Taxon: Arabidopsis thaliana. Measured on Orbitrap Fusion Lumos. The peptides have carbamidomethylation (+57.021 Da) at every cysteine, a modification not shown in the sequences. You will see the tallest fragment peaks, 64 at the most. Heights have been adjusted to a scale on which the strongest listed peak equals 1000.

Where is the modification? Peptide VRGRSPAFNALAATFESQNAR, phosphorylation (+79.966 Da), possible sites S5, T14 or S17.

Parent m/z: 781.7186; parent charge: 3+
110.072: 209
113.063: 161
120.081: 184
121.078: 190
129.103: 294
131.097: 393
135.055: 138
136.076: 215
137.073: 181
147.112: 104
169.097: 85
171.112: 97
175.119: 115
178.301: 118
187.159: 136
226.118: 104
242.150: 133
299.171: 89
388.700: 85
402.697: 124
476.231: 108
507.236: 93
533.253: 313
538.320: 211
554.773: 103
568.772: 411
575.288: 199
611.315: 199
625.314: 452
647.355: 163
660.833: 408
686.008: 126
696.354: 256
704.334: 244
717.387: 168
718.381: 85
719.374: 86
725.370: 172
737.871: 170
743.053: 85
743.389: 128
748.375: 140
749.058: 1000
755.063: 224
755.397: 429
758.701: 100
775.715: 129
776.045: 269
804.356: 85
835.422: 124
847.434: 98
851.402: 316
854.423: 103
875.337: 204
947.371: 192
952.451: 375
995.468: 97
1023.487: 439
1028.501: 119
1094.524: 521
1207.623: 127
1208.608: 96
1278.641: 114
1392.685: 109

Agreement with b11 2+ at 625.314, y9 at 1023.487 and y10 at 1094.524 is found for S5 but not for T14. Take b11 2+ at 625.314, y9 at 1023.487 and y10 at 1094.524: this evidence fits S5 and not S17. Modified at S5: VRGRS[+79.9663]PAFNALAATFESQNAR.

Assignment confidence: high
Matched peaks: 120.081 -> b2-NH3 2+ | 169.097 -> PA internal | 175.119 -> y1 | 299.171 -> NAL internal | 402.697 -> b7 2+ | 476.231 -> b8 2+ | 533.253 -> b9 2+ | 538.320 -> b5-H3PO4 | 568.772 -> b10 2+ | 575.288 -> y5 | 625.314 -> b11 2+ | 647.355 -> b13-H3PO4 2+ | 660.833 -> b12 2+ | 696.354 -> b13 2+ | 704.334 -> y6 | 737.871 -> b14-H2O 2+ | 749.058 -> precursor-H3PO4 3+ | 775.715 -> precursor-H2O 3+ | 776.045 -> precursor-NH3 3+ | 851.402 -> y7 | 854.423 -> y16 2+ | 952.451 -> y8 | 1023.487 -> y9 | 1094.524 -> y10 | 1278.641 -> y12 | 1392.685 -> y13